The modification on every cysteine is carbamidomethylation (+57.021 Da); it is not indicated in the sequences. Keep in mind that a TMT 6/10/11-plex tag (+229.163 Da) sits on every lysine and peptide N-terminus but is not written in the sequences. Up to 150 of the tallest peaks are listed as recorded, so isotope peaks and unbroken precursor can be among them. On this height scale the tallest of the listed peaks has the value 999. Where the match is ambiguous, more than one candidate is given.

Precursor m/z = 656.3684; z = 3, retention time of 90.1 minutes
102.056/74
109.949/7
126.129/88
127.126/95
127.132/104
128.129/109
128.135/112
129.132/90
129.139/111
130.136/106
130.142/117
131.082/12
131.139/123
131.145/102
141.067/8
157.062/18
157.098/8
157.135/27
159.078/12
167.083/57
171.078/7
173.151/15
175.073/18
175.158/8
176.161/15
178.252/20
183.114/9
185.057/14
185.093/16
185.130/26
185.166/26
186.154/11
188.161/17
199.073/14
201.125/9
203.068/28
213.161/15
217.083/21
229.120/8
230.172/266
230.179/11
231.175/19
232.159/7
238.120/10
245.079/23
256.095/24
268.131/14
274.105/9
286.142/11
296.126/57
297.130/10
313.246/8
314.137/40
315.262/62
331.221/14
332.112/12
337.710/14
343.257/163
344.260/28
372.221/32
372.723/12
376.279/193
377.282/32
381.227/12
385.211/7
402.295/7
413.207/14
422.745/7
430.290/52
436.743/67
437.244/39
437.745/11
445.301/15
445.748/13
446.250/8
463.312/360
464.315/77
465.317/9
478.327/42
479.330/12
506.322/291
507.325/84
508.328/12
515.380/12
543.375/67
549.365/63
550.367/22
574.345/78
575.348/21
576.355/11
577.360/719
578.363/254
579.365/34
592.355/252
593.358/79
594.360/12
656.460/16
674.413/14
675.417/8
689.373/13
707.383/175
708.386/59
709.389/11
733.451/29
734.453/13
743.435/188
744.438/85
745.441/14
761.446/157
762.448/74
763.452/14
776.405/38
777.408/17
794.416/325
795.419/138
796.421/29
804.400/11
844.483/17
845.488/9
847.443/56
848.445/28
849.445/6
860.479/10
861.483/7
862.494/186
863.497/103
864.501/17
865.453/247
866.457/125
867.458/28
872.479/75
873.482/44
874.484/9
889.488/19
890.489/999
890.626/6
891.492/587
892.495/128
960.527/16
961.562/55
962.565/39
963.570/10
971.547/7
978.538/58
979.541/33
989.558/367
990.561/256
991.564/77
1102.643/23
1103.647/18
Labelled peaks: 376.279: y1 +K, 463.312: y2 +S, 232.159: y2 2+, 592.355: y3 +E, 707.383: y4 +N(deam), 794.416: y5 +S, 865.453: y6 +A, 978.538: y7 +I, 343.257: b1 +L, 506.322: b2 +Y, 577.360: b3 +A, 674.413: b4 +P, 761.446: b5 +S, 890.489: b6 +E, 989.558: b7 +V, 1102.643: b8 +I, 445.301: y2-H2O, 574.345: y3-H2O, 689.373: y4-H2O, 776.405: y5-H2O, 847.443: y6-H2O, 960.527: y7-H2O, 743.435: b5-H2O, 872.479: b6-H2O, 971.547: b7-H2O, 315.262: a1, 478.327: a2, 549.365: a3, 733.451: a5, 862.494: a6, 961.562: a7, 131.082: int. AS-CO, 141.067: int. AS-H2O, 157.098: int. PS-CO, 157.135: int. IA-CO, 159.078: int. AS, 167.083: int. PS-H2O, 175.073: int. SN(deam)-CO, 185.057: int. SN(deam)-H2O, 185.093: int. PS, 185.130: int. IA, 185.166: int. VI-CO, 199.073: int. SE-H2O, 201.125: int. EV-CO, 203.068: int. SN(deam), 213.161: int. VI, 217.083: int. SE, 229.120: int. EV, 245.079: int. N(deam)E, 256.095: int. ASN(deam)-H2O, 274.105: int. ASN(deam), 296.126: int. PSE-H2O, 314.137: int. PSE, 332.112: int. SN(deam)E, 413.207: int. PSEV, 102.056: E immonium, 230.172: tag ion, 126.129: reporter, 127.126: reporter, 127.132: reporter, 128.129: reporter, 128.135: reporter, 129.132: reporter, 129.139: reporter, 130.136: reporter, 130.142: reporter, 131.139: reporter, 131.145: reporter, 231.175: tag ion iso1, 297.130: int. PSE-H2O iso1, 344.260: b1 iso1, 377.282: y1 iso1, 464.315: y2 iso1, 465.317: y2 iso2, 479.330: a2 iso1, 507.325: b2 iso1, 508.328: b2 iso2, 550.367: a3 iso1, 575.348: y3-H2O iso1, 576.355: y3-H2O iso2, 578.363: b3 iso1, 579.365: b3 iso2, 593.358: y3 iso1, 594.360: y3 iso2, 675.417: b4 iso1, 708.386: y4 iso1, 709.389: y4 iso2, 734.453: a5 iso1, 744.438: b5-H2O iso1, 745.441: b5-H2O iso2, 762.448: b5 iso1, 763.452: b5 iso2, 777.408: y5-H2O iso1, 795.419: y5 iso1, 796.421: y5 iso2, 848.445: y6-H2O iso1, 849.445: y6-H2O iso2, 863.497: a6 iso1, 864.501: a6 iso2, 866.457: y6 iso1, 867.458: y6 iso2, 873.482: b6-H2O iso1, 874.484: b6-H2O iso2, 891.492: b6 iso1, 892.495: b6 iso2, 962.565: a7 iso1, 963.570: a7 iso2, 979.541: y7 iso1, 990.561: b7 iso1, 991.564: b7 iso2, 1103.647: b8 iso1
Peptide candidates:
#1 LYAPSEVIASN(deam)ESK, firm, 99%
Modifications: deamidation on N11
Molecular formula: C82[13C]8H145N17[15N]2O29
Calculated monoisotopic mass: 1966.0665 Da
Precursor mass error: +8.6 ppm
Share of listed intensity explained: 94%
Cleavages seen: 13 of 13
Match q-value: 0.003
Protein's organism: Desulfitobacterium hafniense
Neutral mass: 1966.083 Da
Order not fixed by the main ion series: none

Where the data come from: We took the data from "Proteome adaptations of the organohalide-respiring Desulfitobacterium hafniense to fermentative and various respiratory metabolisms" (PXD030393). The specimen is from Desulfitobacterium hafniense DCB-2. Sample details: strain: DCB-2; material: cells; extract: OFF-Gel peptide fraction; fraction: 01. The proteins were cleaved with trypsin. Mass spectrometer: Orbitrap Fusion Lumos. Fragmentation method: HCD.